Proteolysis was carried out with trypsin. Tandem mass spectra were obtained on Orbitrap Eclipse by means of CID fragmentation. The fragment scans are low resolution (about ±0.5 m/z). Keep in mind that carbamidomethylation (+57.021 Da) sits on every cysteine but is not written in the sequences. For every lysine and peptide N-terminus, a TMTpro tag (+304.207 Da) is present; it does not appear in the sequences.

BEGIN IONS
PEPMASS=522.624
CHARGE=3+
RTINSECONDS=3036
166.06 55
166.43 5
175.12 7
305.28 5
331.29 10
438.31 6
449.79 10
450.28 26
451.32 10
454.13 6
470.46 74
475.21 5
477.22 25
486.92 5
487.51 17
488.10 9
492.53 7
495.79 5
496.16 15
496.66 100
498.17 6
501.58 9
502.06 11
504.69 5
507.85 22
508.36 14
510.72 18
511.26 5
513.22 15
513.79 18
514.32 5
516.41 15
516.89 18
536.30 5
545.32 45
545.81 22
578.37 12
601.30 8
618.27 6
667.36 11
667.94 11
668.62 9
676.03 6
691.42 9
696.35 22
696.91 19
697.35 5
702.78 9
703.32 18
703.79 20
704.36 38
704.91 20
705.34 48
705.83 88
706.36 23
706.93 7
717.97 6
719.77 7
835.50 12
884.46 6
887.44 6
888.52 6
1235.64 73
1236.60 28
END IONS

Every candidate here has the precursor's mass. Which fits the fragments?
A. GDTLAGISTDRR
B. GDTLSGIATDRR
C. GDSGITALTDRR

B fits best. Matched ions (b and y): 10 for A, 12 for B and 9 for C.

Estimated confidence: firm, 99%
Fragment matches:
166.06  y2 2+
175.12  y1
331.29  y2
438.31  y8 2+
477.22  b2
501.58  b8-H2O 2+
510.72  b8 2+
516.89  precursor-H2O 3+
536.30  y10-H2O 2+
545.32  y10 2+
578.37  b3
601.30  y5-NH3
691.42  b4
696.35  b11 2+
835.50  b6
1235.64  b10
1236.60  b10 iso1